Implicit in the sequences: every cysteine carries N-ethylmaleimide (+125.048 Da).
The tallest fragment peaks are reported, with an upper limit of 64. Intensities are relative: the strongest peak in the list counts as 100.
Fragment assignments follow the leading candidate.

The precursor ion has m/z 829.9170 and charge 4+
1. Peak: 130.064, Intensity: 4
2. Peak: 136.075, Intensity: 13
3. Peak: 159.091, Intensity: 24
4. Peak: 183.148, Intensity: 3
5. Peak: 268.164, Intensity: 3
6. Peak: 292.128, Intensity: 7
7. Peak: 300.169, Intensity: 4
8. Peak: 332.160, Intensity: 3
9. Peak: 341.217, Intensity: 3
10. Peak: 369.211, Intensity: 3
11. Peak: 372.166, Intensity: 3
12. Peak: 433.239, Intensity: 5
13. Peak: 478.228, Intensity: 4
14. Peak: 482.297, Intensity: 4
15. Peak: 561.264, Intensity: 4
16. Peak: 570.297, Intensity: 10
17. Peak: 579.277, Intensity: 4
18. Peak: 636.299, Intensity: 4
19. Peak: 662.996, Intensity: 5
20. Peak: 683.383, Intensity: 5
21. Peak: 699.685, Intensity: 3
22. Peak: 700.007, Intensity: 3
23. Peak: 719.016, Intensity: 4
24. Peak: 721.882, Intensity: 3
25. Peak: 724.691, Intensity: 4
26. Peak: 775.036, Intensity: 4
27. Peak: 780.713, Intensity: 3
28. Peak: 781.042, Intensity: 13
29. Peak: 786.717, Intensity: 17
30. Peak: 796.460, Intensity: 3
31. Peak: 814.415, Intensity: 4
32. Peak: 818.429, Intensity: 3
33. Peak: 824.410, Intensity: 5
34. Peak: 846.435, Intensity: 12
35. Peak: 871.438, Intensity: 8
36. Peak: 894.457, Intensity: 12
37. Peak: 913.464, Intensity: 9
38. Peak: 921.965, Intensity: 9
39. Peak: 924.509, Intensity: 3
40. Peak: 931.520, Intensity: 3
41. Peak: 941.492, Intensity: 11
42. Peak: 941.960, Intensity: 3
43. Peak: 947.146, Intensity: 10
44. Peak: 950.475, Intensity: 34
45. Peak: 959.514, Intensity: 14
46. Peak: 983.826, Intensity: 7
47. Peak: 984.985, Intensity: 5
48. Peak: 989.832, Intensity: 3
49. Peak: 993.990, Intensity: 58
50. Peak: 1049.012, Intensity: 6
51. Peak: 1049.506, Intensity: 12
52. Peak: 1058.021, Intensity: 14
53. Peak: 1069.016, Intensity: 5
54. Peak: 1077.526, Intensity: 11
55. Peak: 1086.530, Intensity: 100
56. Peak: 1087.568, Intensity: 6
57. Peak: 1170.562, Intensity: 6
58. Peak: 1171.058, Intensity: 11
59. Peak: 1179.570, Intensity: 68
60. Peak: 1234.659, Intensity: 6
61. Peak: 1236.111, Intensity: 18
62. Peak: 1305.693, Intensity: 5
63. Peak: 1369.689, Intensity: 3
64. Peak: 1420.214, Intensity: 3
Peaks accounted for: 433.239 -> y4; 570.297 -> y5; 683.383 -> y6; 796.460 -> y7; 1234.659 -> y10; 1305.693 -> y11; 721.882 -> y12(2+); 814.415 -> y14(2+); 871.438 -> y15(2+); 921.965 -> y16(2+); 950.475 -> y17(2+); 993.990 -> y18(2+); 662.996 -> y18(3+); 1058.021 -> y19(2+); 1086.530 -> y20(2+); 724.691 -> y20(3+); 1179.570 -> y21(2+); 786.717 -> y21(3+); 1236.111 -> y22(2+); 824.410 -> y22(3+); 894.457 -> y24(3+); 1369.689 -> y25(2+); 913.464 -> y25(3+); 1420.214 -> y26(2+); 947.146 -> y26(3+); 989.832 -> y27(3+); 478.228 -> b4; 579.277 -> b5; 636.299 -> b6; 846.435 -> b8; 959.514 -> b9; 941.960 -> y17-NH3(2+); 984.985 -> y18-H2O(2+); 1049.012 -> y19-H2O(2+); 1049.506 -> y19-NH3(2+); 1077.526 -> y20-H2O(2+); 1170.562 -> y21-H2O(2+); 1171.058 -> y21-NH3(2+); 332.160 -> b3-H2O; 561.264 -> b5-H2O; 931.520 -> a9; 268.164 -> internal GPI; 292.128 -> internal YQ; 300.169 -> internal IW; 369.211 -> internal TGPI; 372.166 -> internal WGQ; 136.075 -> imm Y; 159.091 -> imm W
Best candidate: VSYQTGPIIWGQSGTNGQHAFYQLIHQGTK
Confidence in the match: very high
Share of listed intensity explained: 88% | Neutral mass: 3315.639 Da | Residues the ladder does not order: V1-Y3, P7-I8, G17-Q18, F21-Q23, Q27-K30

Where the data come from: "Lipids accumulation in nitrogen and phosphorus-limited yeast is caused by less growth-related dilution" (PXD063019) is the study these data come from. The study covers Yarrowia lipolytica and Rhodotorula toruloides. Enzyme used for proteolysis: trypsin. Fragment ions were generated by HCD.